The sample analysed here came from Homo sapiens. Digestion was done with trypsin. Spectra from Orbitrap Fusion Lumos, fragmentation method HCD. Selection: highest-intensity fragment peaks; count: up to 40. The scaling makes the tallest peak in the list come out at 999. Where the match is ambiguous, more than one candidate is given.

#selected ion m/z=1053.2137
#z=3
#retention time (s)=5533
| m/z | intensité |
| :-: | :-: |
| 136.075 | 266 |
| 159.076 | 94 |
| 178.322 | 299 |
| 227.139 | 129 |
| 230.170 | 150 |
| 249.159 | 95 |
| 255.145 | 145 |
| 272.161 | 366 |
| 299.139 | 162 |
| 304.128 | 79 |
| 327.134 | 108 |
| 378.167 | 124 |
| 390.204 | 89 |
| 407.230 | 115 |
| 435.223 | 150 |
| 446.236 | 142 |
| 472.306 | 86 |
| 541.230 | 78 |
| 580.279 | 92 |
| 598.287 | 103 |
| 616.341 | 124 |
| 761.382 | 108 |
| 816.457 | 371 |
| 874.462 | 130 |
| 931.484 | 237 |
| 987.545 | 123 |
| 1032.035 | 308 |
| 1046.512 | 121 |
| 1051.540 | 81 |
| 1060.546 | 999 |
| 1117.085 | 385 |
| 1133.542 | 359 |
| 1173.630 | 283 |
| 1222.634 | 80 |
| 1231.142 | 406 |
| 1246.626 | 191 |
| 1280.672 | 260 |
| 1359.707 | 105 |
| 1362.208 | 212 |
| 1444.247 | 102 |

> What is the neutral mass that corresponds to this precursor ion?
3156.619 Da = 3 × (m/z − 1.00728).

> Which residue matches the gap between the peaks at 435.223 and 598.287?
Peak-to-peak difference 163.064; matches tyrosine (Y), residue mass 163.063.

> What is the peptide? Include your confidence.
SALYYVDLIGGK[+229.1629]C[+57.0215]ELLSDDSLAVSSPR 99%

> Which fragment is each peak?
446.236 y4; 616.341 y6; 816.457 y8; 931.484 y9; 1046.512 y10; 1133.542 y11; 1246.626 y12; 1359.707 y13; 1032.035 y17^2; 1060.546 y18^2; 1117.085 y19^2; 1173.630 y20^2; 1231.142 y21^2; 1280.672 y22^2; 1362.208 y23^2; 159.076 b2; 272.161 b3; 435.223 b4; 598.287 b5; 255.145 y2-NH3; 1051.540 y18-H2O^2; 1222.634 y21-NH3^2; 580.279 b5-H2O; 407.230 a4; 299.139 internal YY-CO; 327.134 internal YY; 378.167 internal YVD; 472.306 internal GGK[+229.1629]; 541.230 internal YYVD; 136.075 immonium Y; 230.170 cleaved tag

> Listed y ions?
y4, y6, y8, y9, y10, y11, y12, y13, y17, y18, y19, y20, y21, y22 and y23.